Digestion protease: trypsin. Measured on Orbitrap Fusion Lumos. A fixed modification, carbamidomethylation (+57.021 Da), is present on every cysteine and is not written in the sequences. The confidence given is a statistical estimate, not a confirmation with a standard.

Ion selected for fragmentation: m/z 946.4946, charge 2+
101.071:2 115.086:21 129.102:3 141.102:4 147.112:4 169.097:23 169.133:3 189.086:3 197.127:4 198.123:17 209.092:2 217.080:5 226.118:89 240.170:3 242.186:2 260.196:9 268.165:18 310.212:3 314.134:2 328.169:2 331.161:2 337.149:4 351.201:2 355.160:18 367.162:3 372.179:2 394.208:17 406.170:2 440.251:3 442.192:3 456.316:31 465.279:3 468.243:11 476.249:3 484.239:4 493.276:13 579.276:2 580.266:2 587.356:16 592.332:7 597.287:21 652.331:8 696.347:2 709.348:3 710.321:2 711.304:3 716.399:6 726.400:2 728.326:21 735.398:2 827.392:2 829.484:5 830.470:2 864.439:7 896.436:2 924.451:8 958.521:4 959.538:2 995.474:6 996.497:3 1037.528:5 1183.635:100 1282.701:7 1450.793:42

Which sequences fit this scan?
{"SEPQPAVPQELEMPVLK": 0.99}

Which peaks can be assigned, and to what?
y1 (147.11) | y2 (260.20) | y4 (456.32) | y5 (587.36) | y6 (716.40) | y7 (829.48) | y8 (958.52) | y10 (1183.64) | y11 (1282.70) | y13 (1450.79) | b2 (217.08) | b3 (314.13) | b4 (442.19) | b7 (709.35) | y1-18 (129.10) | y2-18 (242.19) | a2 (189.09) | PAV internal (268.17) | PVL internal (310.21) | MPV internal (328.17) | EPQ-18 internal (337.15) | EPQ internal (355.16) | PQPA internal (394.21) | PQEL internal (468.24) | PQPAV internal (493.28) | PQELE internal (597.29) | PQELEM internal (728.33) | imm Q (101.07)

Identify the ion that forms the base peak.
For m/z 1183.635, the assignment is y10: the last 10 residues (PQELEMPVLK), charge 1+.

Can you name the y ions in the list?
y1, y2, y4, y5, y6, y7, y8, y10, y11 and y13.

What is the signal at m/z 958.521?
m/z: 958.521 | Ion: y8 | Description: the last 8 residues (ELEMPVLK), charge 1+